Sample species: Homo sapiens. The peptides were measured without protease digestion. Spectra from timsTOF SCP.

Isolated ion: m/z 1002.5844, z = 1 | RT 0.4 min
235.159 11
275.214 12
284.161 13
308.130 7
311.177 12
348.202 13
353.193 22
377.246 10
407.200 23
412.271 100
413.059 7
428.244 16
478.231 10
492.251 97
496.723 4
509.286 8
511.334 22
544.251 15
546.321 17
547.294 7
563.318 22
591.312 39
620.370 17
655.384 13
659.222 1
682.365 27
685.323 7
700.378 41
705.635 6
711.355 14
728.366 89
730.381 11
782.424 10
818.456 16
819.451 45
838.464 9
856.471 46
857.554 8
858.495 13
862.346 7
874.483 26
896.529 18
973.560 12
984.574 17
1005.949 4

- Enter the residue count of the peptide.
  It contains 9 residues.

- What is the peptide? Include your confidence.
  1) ALYSGVHKK	near certain, 99%

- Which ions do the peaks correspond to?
  275.214 y2+, 308.130 int(YSG), 348.202 b3+, 407.200 int(YSGV), 412.271 y3+, 492.251 b5+, 511.334 y4+, 563.318 a6+, 591.312 b6+, 655.384 y6+, 700.378 a7+, 728.366 b7+, 818.456 y7+, 838.464 b8-H2O+, 856.471 b8+, 984.574 p-H2O+

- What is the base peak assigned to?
  m/z 412.271 corresponds to y3+, i.e. the last 3 residues (HKK), charge 1+.

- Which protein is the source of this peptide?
  SAM and SH3 domain-containing protein 1 (SASH1, O94885), residues 305 to 313.